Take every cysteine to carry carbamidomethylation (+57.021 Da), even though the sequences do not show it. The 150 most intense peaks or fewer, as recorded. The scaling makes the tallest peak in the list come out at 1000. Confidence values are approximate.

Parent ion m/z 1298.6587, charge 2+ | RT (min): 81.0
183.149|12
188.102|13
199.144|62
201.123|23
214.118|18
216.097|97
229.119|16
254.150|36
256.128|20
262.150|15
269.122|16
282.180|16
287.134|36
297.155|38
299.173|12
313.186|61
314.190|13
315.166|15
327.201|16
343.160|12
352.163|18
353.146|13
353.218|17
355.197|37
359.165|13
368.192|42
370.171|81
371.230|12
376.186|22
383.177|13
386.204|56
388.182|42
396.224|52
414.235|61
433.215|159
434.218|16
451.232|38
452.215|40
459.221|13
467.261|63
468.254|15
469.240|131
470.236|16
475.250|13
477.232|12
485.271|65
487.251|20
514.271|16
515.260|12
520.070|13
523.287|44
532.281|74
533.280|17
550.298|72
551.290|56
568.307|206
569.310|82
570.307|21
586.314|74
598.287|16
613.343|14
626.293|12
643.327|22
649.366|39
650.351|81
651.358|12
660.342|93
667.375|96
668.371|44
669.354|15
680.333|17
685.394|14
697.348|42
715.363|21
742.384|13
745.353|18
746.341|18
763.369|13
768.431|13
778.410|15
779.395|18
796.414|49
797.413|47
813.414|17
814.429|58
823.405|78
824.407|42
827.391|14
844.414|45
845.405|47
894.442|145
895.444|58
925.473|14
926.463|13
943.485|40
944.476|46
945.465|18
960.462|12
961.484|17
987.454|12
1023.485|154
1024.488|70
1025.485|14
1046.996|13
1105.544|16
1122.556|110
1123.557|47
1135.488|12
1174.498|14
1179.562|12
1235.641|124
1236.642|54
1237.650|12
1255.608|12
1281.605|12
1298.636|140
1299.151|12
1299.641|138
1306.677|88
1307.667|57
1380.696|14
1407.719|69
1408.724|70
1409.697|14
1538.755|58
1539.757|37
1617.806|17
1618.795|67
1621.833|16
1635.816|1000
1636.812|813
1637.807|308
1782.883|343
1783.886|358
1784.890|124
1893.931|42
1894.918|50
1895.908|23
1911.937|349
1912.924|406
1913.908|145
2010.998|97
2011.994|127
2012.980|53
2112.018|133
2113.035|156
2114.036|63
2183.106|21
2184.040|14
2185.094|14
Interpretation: VVNTATVEFPMTALVEAYQVGNSR
Match probability: 99%
Modified residues: none
Calculated mass: 2595.3003 Da
Precursor mass error: +1.0 ppm
Share of listed intensity explained: 77%
Cleavages seen: 20 of 23
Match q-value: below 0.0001
Protein match: Uncharacterized protein (PTTT1_LOCUS37578, A0A8J9SBM9)
Position in protein: 221-244
Taxon: Phaeodactylum tricornutum
Residues whose order the peaks leave open: G21-N22, S23-R24
Identified fragments:
y15	1635.816
y15 iso1	1636.812
y17 iso1	1912.924
y16 iso1	1783.886
y17	1911.937
y16	1782.883
y15 iso2	1637.807
b6-H2O	568.307
y4	433.215
y19 iso1	2113.035
y9	1023.485
y8	894.442
y19	2112.018
y18 iso1	2011.994
y16 iso2	1784.890
y11	1235.641
y10	1122.556
y18	2010.998
int. NT	216.097
b7-H2O	667.375
y6	660.342
y12	1306.677
b6-H2O iso1	569.310
y7	823.405
y5	532.281
b6	586.314
y13 iso1	1408.724
y9 iso1	1024.488
y13	1407.719
y15-NH3	1618.795
b5	485.271
y19 iso2	2114.036
b5-H2O	467.261
b2	199.144
b3	313.186
b4	414.235
b8	814.429
y14	1538.755
y8 iso1	895.444
int. VNTA	386.204
y11 iso1	1236.642
y18 iso2	2012.980
b4-H2O	396.224
b8-H2O	796.414
b8-H2O iso1	797.413
y10 iso1	1123.557
b9-NH3	944.476
y17-H2O	1893.931
int. NTAT	388.182
y7 iso1	824.407
b9-H2O	943.485
int. VNT-H2O	297.155
y14 iso1	1539.757
int. NTA	287.134
int. TV	201.123
int. VEF	376.186
y20	2183.106
int. VN	214.118
y15-H2O	1617.806
y5 iso1	533.280
int. NTA-H2O	269.122
int. VE	229.119
y4 iso1	434.218
y5-H2O	514.271
y2	262.150
int. VNT	315.166
b7	685.394
y9 iso2	1025.485
int. NT-CO	188.102
y3-NH3	359.165
b3 iso1	314.190
y5-NH3	515.260
int. TVEF	477.232
y11 iso2	1237.650

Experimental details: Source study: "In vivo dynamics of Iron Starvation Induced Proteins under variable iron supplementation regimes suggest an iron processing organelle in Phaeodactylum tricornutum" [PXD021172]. The biological material was derived from Phaeodactylum tricornutum. Experimental condition: material: cells. For digestion, trypsin was used. Analysis was carried out on Q Exactive Plus.